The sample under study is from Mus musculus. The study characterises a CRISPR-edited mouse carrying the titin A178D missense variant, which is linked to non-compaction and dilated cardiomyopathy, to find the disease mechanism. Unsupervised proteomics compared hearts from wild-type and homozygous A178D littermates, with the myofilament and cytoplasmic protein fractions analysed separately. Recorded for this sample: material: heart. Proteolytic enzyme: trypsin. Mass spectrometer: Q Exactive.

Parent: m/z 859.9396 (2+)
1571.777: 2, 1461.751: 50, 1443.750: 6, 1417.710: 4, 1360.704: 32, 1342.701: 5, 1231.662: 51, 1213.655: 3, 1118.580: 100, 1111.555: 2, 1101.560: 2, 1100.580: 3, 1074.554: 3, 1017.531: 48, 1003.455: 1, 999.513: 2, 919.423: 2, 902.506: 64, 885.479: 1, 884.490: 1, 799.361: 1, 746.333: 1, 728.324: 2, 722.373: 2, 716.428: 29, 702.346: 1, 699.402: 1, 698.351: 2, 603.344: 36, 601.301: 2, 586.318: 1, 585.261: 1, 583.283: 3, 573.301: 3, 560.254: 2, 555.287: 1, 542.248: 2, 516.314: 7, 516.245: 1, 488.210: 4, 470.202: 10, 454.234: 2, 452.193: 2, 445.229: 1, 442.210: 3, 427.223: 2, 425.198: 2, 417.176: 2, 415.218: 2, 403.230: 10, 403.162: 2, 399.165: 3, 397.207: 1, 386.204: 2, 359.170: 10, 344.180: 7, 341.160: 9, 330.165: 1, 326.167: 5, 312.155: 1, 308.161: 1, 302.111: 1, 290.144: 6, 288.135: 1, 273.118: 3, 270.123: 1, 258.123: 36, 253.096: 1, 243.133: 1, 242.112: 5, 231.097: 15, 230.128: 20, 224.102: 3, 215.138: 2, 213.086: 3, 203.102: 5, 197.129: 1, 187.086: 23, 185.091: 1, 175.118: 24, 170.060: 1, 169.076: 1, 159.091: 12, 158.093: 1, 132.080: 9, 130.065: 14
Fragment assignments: 158.093 y1-17 | 159.091 Imm-W | 175.118 y1 | 197.129 int. LT-18 | 203.102 int. TE-28 | 213.086 int. TE-18 | 215.138 int. LT | 230.128 a2 | 231.097 int. TE | 243.133 int. EL | 258.123 b2 | 270.123 int. WT-18 | 273.118 y2-17 | 288.135 int. WT | 290.144 y2 | 302.111 int. DW | 312.155 int. LTD-18 | 326.167 int. TEL-18 | 330.165 int. LTD | 341.160 b3-18 | 344.180 int. TEL | 359.170 b3 | 386.204 y3-17 | 399.165 int. WTE-18 | 403.162 int. TDW | 403.230 y3 | 417.176 int. WTE | 445.229 int. TELT | 470.202 b4-18 | 488.210 b4 | 516.245 int. LTDW | 516.314 y4 | 573.301 a5 | 583.283 b5-18 | 586.318 y5-17 | 601.301 b5 | 603.344 y5 | 699.402 y6-17 | 702.346 b6 | 716.428 y6 | 722.373 y12-18^2 | 799.361 b7-18 | 884.490 y7-18 | 885.479 y7-17 | 902.506 y7 | 999.513 y8-18 | 1003.455 b8 | 1017.531 y8 | 1101.560 y9-17 | 1118.580 y9 | 1213.655 y10-18 | 1231.662 y10 | 1342.701 y11-18 | 1360.704 y11 | 1443.750 y12-18 | 1461.751 y12
Top hit: AWTELTDWLSLLDR
Estimated confidence: high, 99%
Other possibilities: none close
Elemental formula: C79H119N19O24
Precursor error: -1.7 ppm
Bonds covered: 12 of 13
Protein: Dystrophin (Dmd, P11531)
Position in protein: 2471-2484
Organism: Mus musculus
Neutral mass: 1717.865 Da
Residues whose order the peaks leave open: A1-W2